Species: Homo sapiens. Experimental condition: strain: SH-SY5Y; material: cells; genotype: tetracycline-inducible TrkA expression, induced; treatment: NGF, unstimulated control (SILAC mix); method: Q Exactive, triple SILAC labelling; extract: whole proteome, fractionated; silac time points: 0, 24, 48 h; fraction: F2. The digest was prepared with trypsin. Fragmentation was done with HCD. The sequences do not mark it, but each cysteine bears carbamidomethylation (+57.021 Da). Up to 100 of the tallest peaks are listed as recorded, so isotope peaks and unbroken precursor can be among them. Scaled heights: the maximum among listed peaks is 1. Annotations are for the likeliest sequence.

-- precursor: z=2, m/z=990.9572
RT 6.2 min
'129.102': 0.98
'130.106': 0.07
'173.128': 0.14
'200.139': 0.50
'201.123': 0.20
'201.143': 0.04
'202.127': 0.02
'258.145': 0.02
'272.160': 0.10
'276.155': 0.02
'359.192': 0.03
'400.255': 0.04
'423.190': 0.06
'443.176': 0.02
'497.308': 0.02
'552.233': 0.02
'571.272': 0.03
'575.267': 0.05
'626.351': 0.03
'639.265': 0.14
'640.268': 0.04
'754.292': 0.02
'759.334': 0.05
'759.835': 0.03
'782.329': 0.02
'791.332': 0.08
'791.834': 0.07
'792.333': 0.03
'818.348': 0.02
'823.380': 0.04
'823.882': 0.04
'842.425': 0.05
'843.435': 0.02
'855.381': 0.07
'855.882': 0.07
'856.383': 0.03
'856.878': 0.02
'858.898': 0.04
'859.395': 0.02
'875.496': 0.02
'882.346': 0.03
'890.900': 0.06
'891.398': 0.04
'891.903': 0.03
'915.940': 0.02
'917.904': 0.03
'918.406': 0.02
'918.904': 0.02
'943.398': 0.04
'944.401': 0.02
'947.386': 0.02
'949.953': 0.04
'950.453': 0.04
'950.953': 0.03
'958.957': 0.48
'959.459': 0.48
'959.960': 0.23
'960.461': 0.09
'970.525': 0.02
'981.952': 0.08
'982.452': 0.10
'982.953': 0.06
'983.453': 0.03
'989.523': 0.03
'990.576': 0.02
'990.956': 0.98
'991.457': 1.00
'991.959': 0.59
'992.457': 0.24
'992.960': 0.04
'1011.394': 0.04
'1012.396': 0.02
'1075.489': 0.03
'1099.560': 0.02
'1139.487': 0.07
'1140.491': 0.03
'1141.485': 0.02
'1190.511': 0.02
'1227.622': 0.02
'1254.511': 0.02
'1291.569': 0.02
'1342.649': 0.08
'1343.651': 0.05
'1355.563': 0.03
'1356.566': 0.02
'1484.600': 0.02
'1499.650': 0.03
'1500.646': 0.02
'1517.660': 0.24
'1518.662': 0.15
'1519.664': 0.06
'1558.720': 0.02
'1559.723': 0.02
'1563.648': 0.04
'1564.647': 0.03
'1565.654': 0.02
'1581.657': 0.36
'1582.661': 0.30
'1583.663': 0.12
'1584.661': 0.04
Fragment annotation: y2 +EK 276.155, y3 +M[Oxidation] 423.190, y4 +E 552.233, y5 +S 639.265, y6 +D 754.292, y7 +Q 882.346, y8 +E 1011.394, y9 +K 1139.487, y10 +D 1254.511, y11 +T 1355.563, y12 +E 1484.600, y13 +P 1581.657, y13++ 791.332, y14++ +K 855.381, y15++ +A 890.900, b2 +SL 201.123, b3 +A 272.160, b4 +K 400.255, b5 +P 497.308, b6 +E 626.351, b8 +TD 842.425, b9 +K 970.525, b10 +E 1099.560, b11 +Q 1227.622, b12 +D 1342.649, b14 +SE 1558.720, b16++ +M[Oxidation]E 917.904, y1-H2O 129.102, y2-H2O 258.145, y3-CH4SO 359.192, y5-CH4SO 575.267, y7-CH4SO 818.348, y9-CH4SO 1075.489, y10-CH4SO 1190.511, y11-CH4SO 1291.569, y13-CH4SO 1517.660, y13-H2O 1563.648, y13-CH4SO++ 759.334, y13-H2O++ 782.329, y14-CH4SO++ 823.380, y15-CH4SO++ 858.898, a2 173.128, p-CH4SO++ 958.957, p-H2O++ 981.952, p++ 990.956, int. PETD 443.176, int. PETDK 571.272, y1-H2O isotope 130.106, b2 isotope 202.127, y5 isotope 640.268, y13-CH4SO++ isotope 759.835, y13++ isotope 791.834, y13++ 2nd isotope 792.333, y14-CH4SO++ isotope 823.882, b8 isotope 843.435, y14++ isotope 855.882, y14++ 2nd isotope 856.383, y14++ 3rd isotope 856.878, y15-CH4SO++ isotope 859.395, y15++ isotope 891.398, y15++ 2nd isotope 891.903, b16++ isotope 918.406, b16++ 2nd isotope 918.904, p-CH4SO++ isotope 959.459, p-CH4SO++ 2nd isotope 959.960, p-CH4SO++ 3rd isotope 960.461, p-H2O++ isotope 982.452, p-H2O++ 2nd isotope 982.953, p-H2O++ 3rd isotope 983.453, p++ isotope 991.457, p++ 2nd isotope 991.959, p++ 3rd isotope 992.457, y8 isotope 1012.396, y9 isotope 1140.491, y9 2nd isotope 1141.485, b12 isotope 1343.651, y11 isotope 1356.566, y13-CH4SO isotope 1518.662, y13-CH4SO 2nd isotope 1519.664, b14 isotope 1559.723, y13-H2O isotope 1564.647, y13-H2O 2nd isotope 1565.654, y13 isotope 1582.661, y13 2nd isotope 1583.663, y13 3rd isotope 1584.661
Best match: SLAKPETDKEQDSEM[Oxidation]EK (0.99)
PTMs: oxidation on M15 | Elemental formula: C80H133N21O35S | Calculated mass: 1979.8994 Da | Mass error: +0.2 ppm | Protein match: Nuclear autoantigenic sperm protein (NASP, P49321) | Species: Homo sapiens | Residues the ladder does not order: S1-L2